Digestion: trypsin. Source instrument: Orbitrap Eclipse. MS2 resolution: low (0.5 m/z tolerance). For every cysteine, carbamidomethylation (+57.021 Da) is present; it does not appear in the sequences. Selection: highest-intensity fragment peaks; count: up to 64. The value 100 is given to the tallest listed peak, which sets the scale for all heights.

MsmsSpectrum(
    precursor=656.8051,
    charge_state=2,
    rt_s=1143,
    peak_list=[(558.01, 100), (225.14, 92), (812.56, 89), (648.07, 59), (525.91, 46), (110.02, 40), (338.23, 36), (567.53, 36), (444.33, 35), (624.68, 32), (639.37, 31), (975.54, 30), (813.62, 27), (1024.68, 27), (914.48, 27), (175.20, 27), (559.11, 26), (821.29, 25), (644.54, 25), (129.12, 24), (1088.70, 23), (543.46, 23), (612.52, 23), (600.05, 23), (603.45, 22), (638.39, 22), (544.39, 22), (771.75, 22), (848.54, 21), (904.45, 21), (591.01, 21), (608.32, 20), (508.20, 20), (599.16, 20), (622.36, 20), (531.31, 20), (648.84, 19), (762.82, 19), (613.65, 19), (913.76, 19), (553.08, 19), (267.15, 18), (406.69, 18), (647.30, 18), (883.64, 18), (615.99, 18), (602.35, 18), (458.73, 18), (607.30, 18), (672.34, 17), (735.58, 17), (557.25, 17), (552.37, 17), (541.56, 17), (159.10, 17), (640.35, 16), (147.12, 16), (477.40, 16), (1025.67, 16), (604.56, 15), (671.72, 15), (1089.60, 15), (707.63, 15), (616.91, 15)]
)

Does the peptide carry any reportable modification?
Yes, the following: oxidation on M7.

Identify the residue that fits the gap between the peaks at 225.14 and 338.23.
The observed gap, 113.09, agrees with the residue mass of leucine or isoleucine (L/I), 113.08.

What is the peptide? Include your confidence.
#1 SHLASIM(+15.99)CYSK (prob. 99%)

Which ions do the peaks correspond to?
225.14 [b2], 648.07 [parent-H2O++], 110.02 [H immonium], 338.23 [b3], 975.54 [y8], 129.12 [y1-H2O], 1088.70 [y9], 904.45 [y7], 557.25 [y4], 147.12 [y1], 1089.60 [y9 13C]

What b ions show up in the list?
b2 and b3.

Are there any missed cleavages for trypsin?
No.

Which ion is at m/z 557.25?
The signal at m/z 557.25 corresponds to y4, namely the last 4 residues (CYSK), charge 1+.